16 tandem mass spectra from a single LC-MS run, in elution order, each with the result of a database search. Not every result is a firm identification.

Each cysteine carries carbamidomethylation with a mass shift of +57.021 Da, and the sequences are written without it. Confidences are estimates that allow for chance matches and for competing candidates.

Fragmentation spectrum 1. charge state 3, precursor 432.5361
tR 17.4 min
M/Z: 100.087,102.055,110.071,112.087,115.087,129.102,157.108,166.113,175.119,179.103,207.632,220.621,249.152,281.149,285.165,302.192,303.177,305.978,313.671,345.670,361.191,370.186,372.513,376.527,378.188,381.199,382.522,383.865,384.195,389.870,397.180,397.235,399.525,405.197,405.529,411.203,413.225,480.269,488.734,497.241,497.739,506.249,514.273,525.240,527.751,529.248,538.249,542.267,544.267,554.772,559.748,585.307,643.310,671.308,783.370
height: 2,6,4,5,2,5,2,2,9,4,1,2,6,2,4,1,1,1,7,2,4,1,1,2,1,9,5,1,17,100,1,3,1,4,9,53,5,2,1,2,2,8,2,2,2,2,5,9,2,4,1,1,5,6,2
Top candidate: RQQEEM(ox)M(ox)RR (prob. 90%)
Theoretical neutral mass: 1294.5870 Da
Precursor mass error: -0.4 ppm
Order taken from the database: R1-Q2
Ion assignments: 411.203 -> prec-CH4SO^3, 542.267 -> b4, 175.119 -> y1, 102.055 -> imm. E, 671.308 -> b5, 413.225 -> b3, 643.310 -> a5, 112.087 -> imm. R-NH3, 285.165 -> b2, 525.240 -> b4-NH3, 157.108 -> y1-H2O, 166.113 -> y2^2, 514.273 -> a4

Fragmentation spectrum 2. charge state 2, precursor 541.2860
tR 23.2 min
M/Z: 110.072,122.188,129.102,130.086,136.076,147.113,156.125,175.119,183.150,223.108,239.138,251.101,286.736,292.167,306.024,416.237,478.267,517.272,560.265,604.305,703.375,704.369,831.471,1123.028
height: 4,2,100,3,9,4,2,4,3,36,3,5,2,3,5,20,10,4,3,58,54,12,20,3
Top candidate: SYKVSTSGPR (prob. 99%)
Theoretical neutral mass: 1080.5564 Da
Precursor mass error: +1.0 ppm
Order taken from the database: S1-Y2, T6-P9
Ion assignments: 604.305 -> y6, 703.375 -> y7, 223.108 -> a2, 831.471 -> y8, 416.237 -> y8^2, 478.267 -> b4, 136.076 -> imm. Y, 251.101 -> b2, 517.272 -> y5, 175.119 -> y1, 292.167 -> internal YK

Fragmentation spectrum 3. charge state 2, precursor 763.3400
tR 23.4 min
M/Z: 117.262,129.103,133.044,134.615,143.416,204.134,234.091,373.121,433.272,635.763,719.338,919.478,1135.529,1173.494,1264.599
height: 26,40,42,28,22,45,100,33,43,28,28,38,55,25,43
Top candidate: CTESEEEEVTKGK (prob. 90%)
Theoretical neutral mass: 1524.6614 Da
Precursor mass error: +2.7 ppm
Order taken from the database: C1-T2, S4-E5, E6-V9, T10-K11, G12-K13
Ion assignments: 234.091 -> a2, 1135.529 -> y10, 204.134 -> y2, 433.272 -> y4, 1264.599 -> y11, 133.044 -> a1, 129.103 -> y1-H2O, 919.478 -> y8, 373.121 -> b3-H2O

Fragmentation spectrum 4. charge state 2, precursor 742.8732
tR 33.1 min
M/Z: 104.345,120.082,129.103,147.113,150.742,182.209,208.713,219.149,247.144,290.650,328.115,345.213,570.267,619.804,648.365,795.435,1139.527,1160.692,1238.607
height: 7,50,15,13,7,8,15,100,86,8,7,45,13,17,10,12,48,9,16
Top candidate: VFVGGDDFKSGQTK (prob. 90%)
Theoretical neutral mass: 1483.7307 Da
Precursor mass error: +0.8 ppm
Order taken from the database: V1-F2, G4-D7, K9-T13
Ion assignments: 219.149 -> a2, 247.144 -> b2, 120.082 -> imm. F, 1139.527 -> y11, 619.804 -> y12^2, 1238.607 -> y12, 129.103 -> y1-H2O, 570.267 -> y11^2, 147.113 -> y1, 795.435 -> y7, 648.365 -> y6

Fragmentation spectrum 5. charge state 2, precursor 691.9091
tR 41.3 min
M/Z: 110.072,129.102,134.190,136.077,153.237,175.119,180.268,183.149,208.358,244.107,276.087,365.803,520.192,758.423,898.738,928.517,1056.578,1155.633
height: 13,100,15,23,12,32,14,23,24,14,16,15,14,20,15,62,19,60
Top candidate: KVVQGIDLNQIR (prob. 90%)
Theoretical neutral mass: 1381.8041 Da
Precursor mass error: -0.4 ppm
Order taken from the database: K1-V2, G5-I6, D7-I11
Ion assignments: 928.517 -> y8, 1155.633 -> y10, 175.119 -> y1, 758.423 -> y6, 1056.578 -> y9

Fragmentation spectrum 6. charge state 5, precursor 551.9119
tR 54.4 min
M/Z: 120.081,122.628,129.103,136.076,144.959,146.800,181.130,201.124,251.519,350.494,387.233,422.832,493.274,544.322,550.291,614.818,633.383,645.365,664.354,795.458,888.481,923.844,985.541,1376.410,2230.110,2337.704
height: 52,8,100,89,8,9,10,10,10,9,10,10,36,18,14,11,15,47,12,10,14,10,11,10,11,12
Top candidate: VKPIRPIGIFSGYVENPDKTAANIR (prob. 90%)
Theoretical neutral mass: 2754.5181 Da
Precursor mass error: +1.8 ppm
Order taken from the database: V1-G12, A21-R25
Ion assignments: 136.076 -> imm. Y, 120.081 -> imm. F, 645.365 -> y6, 493.274 -> y9^2, 544.322 -> y5, 633.383 -> b12^2, 888.481 -> y8, 550.291 -> y10^2, 664.354 -> y12^2, 985.541 -> y9, 614.818 -> y11^2, 387.233 -> y7^2

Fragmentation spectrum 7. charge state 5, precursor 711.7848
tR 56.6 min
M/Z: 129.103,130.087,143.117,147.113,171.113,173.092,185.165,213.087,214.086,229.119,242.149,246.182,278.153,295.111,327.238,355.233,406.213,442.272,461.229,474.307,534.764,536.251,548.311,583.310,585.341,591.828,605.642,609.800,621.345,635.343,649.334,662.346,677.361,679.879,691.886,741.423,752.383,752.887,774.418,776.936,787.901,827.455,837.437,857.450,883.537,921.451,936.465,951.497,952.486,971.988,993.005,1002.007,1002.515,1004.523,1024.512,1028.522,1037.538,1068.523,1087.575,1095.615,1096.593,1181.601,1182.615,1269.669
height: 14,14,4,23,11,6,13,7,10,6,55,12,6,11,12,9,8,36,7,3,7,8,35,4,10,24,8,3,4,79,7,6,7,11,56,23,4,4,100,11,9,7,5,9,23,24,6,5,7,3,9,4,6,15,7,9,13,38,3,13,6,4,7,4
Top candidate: IGPSEVENALMKHPAVVETAVISSPDPVRGEVVK (prob. 99%)
Theoretical neutral mass: 3553.8814 Da
Precursor mass error: +1.7 ppm
Order taken from the database: I1-G2, S4-V6, E7-P14, V17-E18, P25-D26, P27-V32
Ion assignments: 635.343 -> y12^2, 691.886 -> y13^2, 442.272 -> y8^2, 548.311 -> y10^2, 591.828 -> y11^2, 147.113 -> y1, 741.423 -> y14^2, 883.537 -> y8, 129.103 -> y1-H2O, 130.087 -> y1-NH3, 1037.538 -> b20^2, 1095.615 -> y10, 327.238 -> y3-H2O, 246.182 -> y2, 776.936 -> y15^2, 171.113 -> b2, 1028.522 -> b20-H2O^2, 787.901 -> b15^2, 993.005 -> b19-H2O^2, 213.087 -> internal PD, 827.455 -> y16^2, 173.092 -> internal TA, 229.119 -> internal EV, 1096.593 -> y31^3, 1002.515 -> b19^2 M+1, 951.497 -> b18^2, 837.437 -> b16^2, 143.117 -> a2, 1002.007 -> b19^2, 583.310 -> b6, 752.887 -> b14^2 M+1, 752.383 -> b14^2
Likely co-fragmented peptide: AGLIFM(ox)PGTIQMK (2+), giving 242.149 -> b3, 278.153 -> y2, 355.233 -> b4, 406.213 -> y3, 649.334 -> b6, 677.361 -> y6, 774.418 -> y7, 921.451 -> y8, 1068.523 -> y9, 1181.601 -> y10

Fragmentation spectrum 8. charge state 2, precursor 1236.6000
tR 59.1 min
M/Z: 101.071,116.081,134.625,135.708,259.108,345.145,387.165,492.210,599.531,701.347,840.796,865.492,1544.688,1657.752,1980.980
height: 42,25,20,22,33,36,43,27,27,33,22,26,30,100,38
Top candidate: EFQSPLILDEDQAREPQLQES (prob. 60%)
Ion assignments: 1657.752 -> y14, 387.165 -> b3-H2O, 101.071 -> imm. Q, 1980.980 -> y17, 345.145 -> y3-H2O, 701.347 -> y6, 259.108 -> b2-H2O, 1544.688 -> y13, 492.210 -> b4

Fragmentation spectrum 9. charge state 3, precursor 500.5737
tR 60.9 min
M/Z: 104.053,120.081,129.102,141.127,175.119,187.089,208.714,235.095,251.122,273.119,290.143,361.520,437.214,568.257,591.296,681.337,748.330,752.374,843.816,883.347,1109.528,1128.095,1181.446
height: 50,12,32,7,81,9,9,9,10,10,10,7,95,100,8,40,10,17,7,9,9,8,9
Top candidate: MMKDLEALMFDR (prob. 99%)
Theoretical neutral mass: 1498.6982 Da
Precursor mass error: +0.7 ppm
Order taken from the database: M1-K3, D4-E6
Ion assignments: 568.257 -> y4, 437.214 -> y3, 175.119 -> y1, 104.053 -> imm. M, 681.337 -> y5, 752.374 -> y6, 120.081 -> imm. F, 290.143 -> y2, 273.119 -> y2-NH3, 748.330 -> b6, 1109.528 -> y9, 235.095 -> a2, 187.089 -> b3-H2O^2

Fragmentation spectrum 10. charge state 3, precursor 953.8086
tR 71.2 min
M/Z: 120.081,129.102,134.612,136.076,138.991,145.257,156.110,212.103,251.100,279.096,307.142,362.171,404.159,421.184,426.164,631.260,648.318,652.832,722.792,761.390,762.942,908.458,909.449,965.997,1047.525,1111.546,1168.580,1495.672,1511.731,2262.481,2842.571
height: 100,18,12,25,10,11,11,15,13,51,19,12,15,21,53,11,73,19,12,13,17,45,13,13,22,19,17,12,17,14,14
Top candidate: YDFVLEYPRPVMPNMVFIGGINCK (prob. 90%)
Theoretical neutral mass: 2858.3958 Da
Precursor mass error: +2.9 ppm
Order taken from the database: Y1-D2, V4-L5, E6-V16, I18-I21, C23-K24
Ion assignments: 120.081 -> imm. F, 426.164 -> b3, 279.096 -> b2, 908.458 -> y8, 136.076 -> imm. Y, 421.184 -> y3, 1111.546 -> y19^2, 307.142 -> y2, 129.102 -> y1-H2O, 404.159 -> y3-NH3, 212.103 -> internal PN, 761.390 -> y7, 251.100 -> a2, 362.171 -> internal DFV

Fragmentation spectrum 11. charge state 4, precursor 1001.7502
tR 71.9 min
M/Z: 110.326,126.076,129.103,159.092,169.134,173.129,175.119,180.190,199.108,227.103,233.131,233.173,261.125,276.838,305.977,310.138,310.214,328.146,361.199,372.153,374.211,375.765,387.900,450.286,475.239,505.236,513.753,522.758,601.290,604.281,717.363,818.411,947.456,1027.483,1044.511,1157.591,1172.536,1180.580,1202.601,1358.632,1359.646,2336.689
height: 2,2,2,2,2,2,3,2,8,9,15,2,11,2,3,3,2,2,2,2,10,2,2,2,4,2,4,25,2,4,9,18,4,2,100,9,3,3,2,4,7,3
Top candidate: M(ox)LLQQDLSSYKFPHLQNCLAGGESLLPETLENWR (prob. 90%)
Theoretical neutral mass: 4002.9608 Da
Precursor mass error: +2.7 ppm
Order taken from the database: M1-L2, Q4-A20, G21-L25
Ion assignments: 1044.511 -> y8, 522.758 -> y8^2, 818.411 -> y6, 233.131 -> a2, 261.125 -> b2, 374.211 -> b3, 1157.591 -> y9, 227.103 -> internal PE, 717.363 -> y5, 199.108 -> internal PE-CO, 1358.632 -> b24-H2O^2, 947.456 -> y7, 475.239 -> y3, 513.753 -> y8-H2O^2, 604.281 -> y4, 175.119 -> y1, 1027.483 -> y8-NH3, 1202.601 -> b20^2, 361.199 -> y2, 310.214 -> b3-CH4SO, 159.092 -> imm. W, 372.153 -> internal QQD

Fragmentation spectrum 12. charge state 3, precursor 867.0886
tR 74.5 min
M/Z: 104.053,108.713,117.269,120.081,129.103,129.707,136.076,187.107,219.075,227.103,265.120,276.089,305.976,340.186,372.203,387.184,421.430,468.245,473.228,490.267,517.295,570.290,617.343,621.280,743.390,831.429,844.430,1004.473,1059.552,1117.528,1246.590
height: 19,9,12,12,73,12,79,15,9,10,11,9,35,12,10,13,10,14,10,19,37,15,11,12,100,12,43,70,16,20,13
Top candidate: DVKFPLMLDMYELCTPELQEK (prob. 90%)
Theoretical neutral mass: 2598.2420 Da
Precursor mass error: +0.8 ppm
Order taken from the database: D1-F4, P5-M7, L8-D9, M10-Y11, E12-L13, P16-E17, L18-K21
Ion assignments: 743.390 -> y6, 136.076 -> imm. Y, 129.103 -> y1-H2O, 1004.473 -> y8, 844.430 -> y7, 517.295 -> y4, 104.053 -> imm. M, 490.267 -> b4, 1059.552 -> b9, 187.107 -> a2, 570.290 -> b5-NH3, 468.245 -> internal PELQ, 1246.590 -> y10, 387.184 -> y3-NH3, 120.081 -> imm. F, 340.186 -> internal PEL, 831.429 -> b7, 372.203 -> y6^2, 227.103 -> internal PE

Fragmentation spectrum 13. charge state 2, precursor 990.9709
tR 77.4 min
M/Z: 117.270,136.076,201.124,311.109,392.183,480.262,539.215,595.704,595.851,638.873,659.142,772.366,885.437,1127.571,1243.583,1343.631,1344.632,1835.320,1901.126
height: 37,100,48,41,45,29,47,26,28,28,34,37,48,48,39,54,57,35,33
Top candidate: DLYM(ox)VTDLELYEAFSR (prob. 90%)
Theoretical neutral mass: 1979.9186 Da
Precursor mass error: +4.3 ppm
Order taken from the database: D1-Y3, T6-D7, L8-E9, Y11-E12, A13-R16
Ion assignments: 136.076 -> imm. Y, 1344.632 -> y11 M+1, 1343.631 -> y11, 885.437 -> y7, 1127.571 -> y9, 201.124 -> a2, 539.215 -> b4, 392.183 -> b3, 772.366 -> y6, 480.262 -> y4

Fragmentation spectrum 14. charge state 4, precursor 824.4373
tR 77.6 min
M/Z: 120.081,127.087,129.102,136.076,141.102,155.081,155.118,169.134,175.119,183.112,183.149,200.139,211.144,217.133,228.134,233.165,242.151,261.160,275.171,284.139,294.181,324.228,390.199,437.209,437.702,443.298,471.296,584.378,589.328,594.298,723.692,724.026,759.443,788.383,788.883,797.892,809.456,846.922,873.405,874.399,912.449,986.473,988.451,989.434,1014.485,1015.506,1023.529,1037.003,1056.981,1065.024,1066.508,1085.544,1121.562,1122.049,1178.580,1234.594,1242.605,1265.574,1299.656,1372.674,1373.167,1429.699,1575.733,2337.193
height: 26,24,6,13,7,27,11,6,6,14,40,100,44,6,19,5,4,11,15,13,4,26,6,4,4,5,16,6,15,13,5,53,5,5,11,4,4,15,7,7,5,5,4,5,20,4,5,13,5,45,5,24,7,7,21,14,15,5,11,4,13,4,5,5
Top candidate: NIPLLFLQNITGFMVGREYEAEGIAKDGAK (prob. 90%)
Theoretical neutral mass: 3293.7118 Da
Precursor mass error: +2.5 ppm
Order taken from the database: N1-I2, P3-L5, F6-L7, G12-F13, V15-E22, G23-I24, A25-K26, G28-K30
Ion assignments: 200.139 -> a2, 1065.024 -> y20^2, 211.144 -> internal IP, 183.149 -> internal IP-CO, 324.228 -> internal IPL, 120.081 -> imm. F, 1178.580 -> y22^2, 1014.485 -> y19^2, 228.134 -> b2, 471.296 -> internal PLLF, 1242.605 -> y23^2, 846.922 -> y16^2, 589.328 -> y6, 275.171 -> y3, 1234.594 -> y12-NH3, 1373.167 -> y25^2 M+1, 136.076 -> imm. Y, 788.883 -> y15-NH3^2, 261.160 -> internal LF, 1121.562 -> y21^2, 584.378 -> internal PLLFL, 129.102 -> y1-H2O, 390.199 -> y4, 759.443 -> y8, 912.449 -> y17^2, 788.383 -> y15-H2O^2, 233.165 -> internal LF-CO, 1372.674 -> y25^2, 242.151 -> internal LQ

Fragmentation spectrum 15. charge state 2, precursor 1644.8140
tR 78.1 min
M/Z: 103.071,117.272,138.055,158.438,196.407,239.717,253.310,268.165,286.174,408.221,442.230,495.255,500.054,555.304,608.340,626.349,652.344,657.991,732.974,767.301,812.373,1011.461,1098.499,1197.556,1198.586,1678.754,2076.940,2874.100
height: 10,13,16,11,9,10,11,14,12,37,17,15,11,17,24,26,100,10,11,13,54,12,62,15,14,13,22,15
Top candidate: AITISSALQAGTVWVNCYGVVSAQCPFGGFK (prob. 90%)
Theoretical neutral mass: 3287.6107 Da
Precursor mass error: +0.8 ppm
Order taken from the database: A1-T3, I4-V20, A23-Q24, P26-F27, G28-K31
Ion assignments: 652.344 -> y6, 1098.499 -> y10, 812.373 -> y7, 408.221 -> y4, 626.349 -> b7-H2O, 555.304 -> b6-H2O, 1197.556 -> y11, 268.165 -> b3-H2O, 286.174 -> b3, 1011.461 -> y9

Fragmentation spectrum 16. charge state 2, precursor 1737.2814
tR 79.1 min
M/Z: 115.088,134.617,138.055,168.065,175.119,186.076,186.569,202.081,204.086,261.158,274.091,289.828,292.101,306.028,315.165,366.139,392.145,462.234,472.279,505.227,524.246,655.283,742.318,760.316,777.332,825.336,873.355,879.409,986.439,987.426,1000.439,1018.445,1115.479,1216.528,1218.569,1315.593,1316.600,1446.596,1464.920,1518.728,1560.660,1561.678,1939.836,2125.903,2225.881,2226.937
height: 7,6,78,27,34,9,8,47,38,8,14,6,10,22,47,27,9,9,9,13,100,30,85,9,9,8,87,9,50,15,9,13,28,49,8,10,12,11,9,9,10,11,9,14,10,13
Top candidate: SNLFEDATSALVTGQSYENMVTEIMSMGYER (prob. 99%)
Theoretical neutral mass: 3472.5473 Da
Precursor mass error: +0.3 ppm
Order taken from the database: S1-N2, E5-A7, T8-Q15, S16-E18, N19-M20, G28-E30
Ion assignments: 524.246 -> y4, 873.355 -> y7, 742.318 -> y6, 986.439 -> y8, 1216.528 -> y10, 315.165 -> b3, 202.081 -> b2, 175.119 -> y1, 655.283 -> y5, 1115.479 -> y9, 1018.445 -> b10-H2O, 505.227 -> internal LFED, 1316.600 -> y11 M+1, 1315.593 -> y11, 1560.660 -> y13, 392.145 -> internal FED, 777.332 -> b7, 760.316 -> b7-NH3, 1939.836 -> y16, 462.234 -> b4, 261.158 -> internal LF

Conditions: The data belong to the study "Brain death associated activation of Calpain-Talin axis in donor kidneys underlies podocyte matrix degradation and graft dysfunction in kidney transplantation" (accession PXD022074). organism=Homo sapiens. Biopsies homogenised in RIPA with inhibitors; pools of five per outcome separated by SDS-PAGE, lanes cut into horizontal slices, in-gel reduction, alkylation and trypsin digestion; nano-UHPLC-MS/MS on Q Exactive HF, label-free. Sample conditions: run type: fraction series; material: kidney cortex biopsy, pooled; fraction: gel slice 12. Proteolysis was carried out with trypsin. MS used: Q Exactive HF.